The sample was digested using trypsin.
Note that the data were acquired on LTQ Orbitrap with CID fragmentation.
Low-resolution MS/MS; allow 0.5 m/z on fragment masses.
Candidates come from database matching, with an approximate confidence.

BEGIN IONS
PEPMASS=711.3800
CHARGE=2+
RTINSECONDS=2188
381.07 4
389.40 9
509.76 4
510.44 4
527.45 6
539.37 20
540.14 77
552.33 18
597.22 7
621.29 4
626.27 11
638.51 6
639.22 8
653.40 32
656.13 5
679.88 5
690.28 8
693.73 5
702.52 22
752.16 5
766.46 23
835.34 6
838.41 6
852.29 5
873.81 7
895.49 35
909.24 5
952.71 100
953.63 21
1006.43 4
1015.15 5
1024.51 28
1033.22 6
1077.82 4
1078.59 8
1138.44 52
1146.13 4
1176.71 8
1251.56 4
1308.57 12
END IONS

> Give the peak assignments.
389.40	y3
552.33	y4
653.40	y5
766.46	y6
895.49	y7
1024.51	y8
1138.44	y9
1251.56	y10
626.27	y10 2+
1308.57	y11
527.45	b5
1006.43	y8-H2O
381.07	b4-NH3
510.44	b5-NH3
639.22	b6-NH3
702.52	precursor-H2O 2+

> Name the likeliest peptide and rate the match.
IGINEELTYLEK, firm